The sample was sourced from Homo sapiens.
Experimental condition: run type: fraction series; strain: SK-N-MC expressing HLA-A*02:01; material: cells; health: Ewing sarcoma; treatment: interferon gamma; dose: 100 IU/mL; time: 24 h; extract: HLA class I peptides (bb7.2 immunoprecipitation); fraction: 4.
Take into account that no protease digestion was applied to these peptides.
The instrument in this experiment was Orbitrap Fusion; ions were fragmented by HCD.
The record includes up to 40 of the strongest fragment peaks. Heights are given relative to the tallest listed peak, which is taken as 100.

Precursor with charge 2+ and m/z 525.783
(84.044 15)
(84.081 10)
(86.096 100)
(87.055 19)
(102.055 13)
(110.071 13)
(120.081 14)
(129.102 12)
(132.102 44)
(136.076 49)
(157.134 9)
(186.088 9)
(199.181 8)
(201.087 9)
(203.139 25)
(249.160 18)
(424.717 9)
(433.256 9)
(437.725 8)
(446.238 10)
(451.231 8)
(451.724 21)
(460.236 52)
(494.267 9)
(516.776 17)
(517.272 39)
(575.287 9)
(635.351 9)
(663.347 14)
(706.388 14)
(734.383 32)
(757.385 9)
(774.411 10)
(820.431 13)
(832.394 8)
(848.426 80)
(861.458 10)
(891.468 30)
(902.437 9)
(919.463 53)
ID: YLRETANAI
Estimated confidence: 99%
Mods: none | Chemical formula: C46H75N13O15 | Bond coverage: 6 of 8 | Source protein: Replication factor C subunit 3 (RFC3, P40938) | Protein positions: 254-262 | Taxon: Homo sapiens | Neutral mass: 1049.551 Da | Residues the ladder does not order: Y1-L2, E4-T5
Marked peaks: 84.044 [immonium E-H2O], 86.096 [immonium L/I], 87.055 [immonium N], 102.055 [immonium E], 132.102 [y1], 136.076 [immonium Y], 186.088 [int AN], 203.139 [y2], 249.160 [a2], 424.717 [b7 2+], 433.256 [b3], 451.231 [b8-H2O 2+], 451.724 [b8-NH3 2+], 460.236 [b8 2+], 516.776 [parent-H2O 2+], 517.272 [parent-NH3 2+], 635.351 [a5], 663.347 [b5], 706.388 [a6], 734.383 [b6], 757.385 [y7-NH3], 774.411 [y7], 820.431 [a7], 848.426 [b7], 891.468 [a8], 902.437 [b8-NH3], 919.463 [b8]